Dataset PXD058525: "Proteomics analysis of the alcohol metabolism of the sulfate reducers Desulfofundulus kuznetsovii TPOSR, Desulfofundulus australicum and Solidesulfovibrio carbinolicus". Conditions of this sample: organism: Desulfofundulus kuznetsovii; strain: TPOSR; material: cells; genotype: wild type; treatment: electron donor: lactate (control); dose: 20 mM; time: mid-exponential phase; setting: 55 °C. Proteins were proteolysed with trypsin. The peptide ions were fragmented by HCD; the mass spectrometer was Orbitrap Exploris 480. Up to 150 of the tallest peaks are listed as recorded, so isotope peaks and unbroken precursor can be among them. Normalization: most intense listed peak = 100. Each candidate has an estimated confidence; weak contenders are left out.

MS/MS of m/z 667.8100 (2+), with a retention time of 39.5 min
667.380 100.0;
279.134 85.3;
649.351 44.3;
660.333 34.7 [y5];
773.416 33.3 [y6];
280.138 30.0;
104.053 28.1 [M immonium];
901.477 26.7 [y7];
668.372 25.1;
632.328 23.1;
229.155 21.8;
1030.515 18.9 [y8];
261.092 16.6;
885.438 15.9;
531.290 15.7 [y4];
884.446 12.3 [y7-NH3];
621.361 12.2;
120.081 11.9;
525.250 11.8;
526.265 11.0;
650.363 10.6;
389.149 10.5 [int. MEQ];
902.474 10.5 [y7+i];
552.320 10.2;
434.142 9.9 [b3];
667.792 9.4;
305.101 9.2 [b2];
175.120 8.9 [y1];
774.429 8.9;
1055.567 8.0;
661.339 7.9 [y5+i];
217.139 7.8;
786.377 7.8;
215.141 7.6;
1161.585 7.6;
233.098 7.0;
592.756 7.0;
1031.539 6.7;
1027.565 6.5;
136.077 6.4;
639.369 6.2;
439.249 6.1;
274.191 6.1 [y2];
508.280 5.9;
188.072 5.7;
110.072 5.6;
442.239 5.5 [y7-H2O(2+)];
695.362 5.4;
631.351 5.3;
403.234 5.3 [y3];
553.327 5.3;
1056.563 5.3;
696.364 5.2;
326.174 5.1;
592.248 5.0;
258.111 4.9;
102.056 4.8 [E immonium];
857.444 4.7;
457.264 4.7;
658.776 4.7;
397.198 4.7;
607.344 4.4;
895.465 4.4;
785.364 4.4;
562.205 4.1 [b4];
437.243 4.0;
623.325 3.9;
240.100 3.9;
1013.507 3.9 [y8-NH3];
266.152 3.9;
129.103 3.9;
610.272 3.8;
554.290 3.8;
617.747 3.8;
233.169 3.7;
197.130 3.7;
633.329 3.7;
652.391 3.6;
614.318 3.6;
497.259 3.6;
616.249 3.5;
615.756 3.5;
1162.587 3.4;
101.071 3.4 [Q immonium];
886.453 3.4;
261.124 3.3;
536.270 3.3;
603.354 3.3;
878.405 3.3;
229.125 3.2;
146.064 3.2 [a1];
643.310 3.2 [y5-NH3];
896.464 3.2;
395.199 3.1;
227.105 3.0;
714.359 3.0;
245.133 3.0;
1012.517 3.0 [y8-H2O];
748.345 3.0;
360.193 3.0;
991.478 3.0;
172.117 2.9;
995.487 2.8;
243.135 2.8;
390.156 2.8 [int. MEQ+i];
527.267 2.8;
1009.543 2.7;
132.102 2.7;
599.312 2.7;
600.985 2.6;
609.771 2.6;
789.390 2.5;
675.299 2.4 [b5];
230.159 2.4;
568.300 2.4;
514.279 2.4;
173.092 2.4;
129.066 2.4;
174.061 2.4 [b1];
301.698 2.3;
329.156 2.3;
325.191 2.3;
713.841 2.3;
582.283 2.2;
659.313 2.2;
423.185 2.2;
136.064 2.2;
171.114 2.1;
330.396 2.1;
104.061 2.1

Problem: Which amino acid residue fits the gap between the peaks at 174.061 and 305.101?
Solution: The residue mass of methionine (M) is 131.040, which matches the gap of 131.040.

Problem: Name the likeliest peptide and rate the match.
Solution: [+42.0106]-MMEQIEQEVR (confidence 0.99)

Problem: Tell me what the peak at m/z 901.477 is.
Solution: The peak at m/z 901.477 is assigned to y7, which represents the last 7 residues (QIEQEVR), charge 1+.

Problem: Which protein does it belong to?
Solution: Gamma-glutamyl phosphate reductase (proA, A0A1M6FHS5, Desulfofundulus thermosubterraneus), residues 1 to 10.

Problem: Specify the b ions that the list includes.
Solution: b1, b2, b3, b4 and b5.

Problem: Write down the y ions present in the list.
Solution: y1, y2, y3, y4, y5, y6, y7 and y8.